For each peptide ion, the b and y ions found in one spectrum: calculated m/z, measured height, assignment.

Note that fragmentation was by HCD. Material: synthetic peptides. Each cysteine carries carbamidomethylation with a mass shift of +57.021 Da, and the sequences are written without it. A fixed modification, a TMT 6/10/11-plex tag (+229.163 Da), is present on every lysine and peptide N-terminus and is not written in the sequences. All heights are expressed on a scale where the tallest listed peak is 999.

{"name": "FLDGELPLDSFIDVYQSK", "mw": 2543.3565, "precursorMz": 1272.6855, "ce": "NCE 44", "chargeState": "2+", "mz": [376.2757,377.2386,463.3078,490.3227,591.3663,605.3496,662.3711,754.4297,791.4137,853.4981,877.4823,904.4977,968.5250,1001.5505,1081.6091,1114.6345,1228.6775,1229.6615,1315.7096,1316.6936,1640.8733], "int": [210,599,310,230,170,839,320,180,999,110,30,360,70,20,20,20,20,70,30,30,10], "annotation": ["y1","b1","y2","b2","y3","b3","b4","y4","b5","y5","y13^2","b6","y6","b7","y7","b8","y8","b9","y9","b10","y12"]}

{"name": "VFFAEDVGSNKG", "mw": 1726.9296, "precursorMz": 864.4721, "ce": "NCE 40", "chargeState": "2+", "mz": [329.2386,433.2972,476.3070,547.3401,623.3754,634.3721,691.3936,694.4125,790.4620,823.4551,905.4890,938.4821,1034.5316,1037.5505,1094.5720,1105.5687,1252.6371,1399.7056], "int": [999,250,629,190,320,150,360,210,320,140,130,480,80,70,60,90,60,70], "annotation": ["b1","y2","b2","y3","b3","y4","y5","b4","y6","b5","y7","b6","y8","b7","b8","y9","y10","y11"]}

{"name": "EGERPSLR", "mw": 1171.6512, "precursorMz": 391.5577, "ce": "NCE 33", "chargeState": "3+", "mz": [175.1190,236.6475,288.2030,314.6981,351.1926,359.2128,375.2350,407.7301,416.2343,443.2350,472.2878,499.7770,545.2769], "int": [699,260,140,240,579,200,210,370,230,350,999,210,330], "annotation": ["y1","y4^2","y2","y5^2","b4^2","b1","y3","y7^2","b2","b6^2","y4","b7^2","b3"]}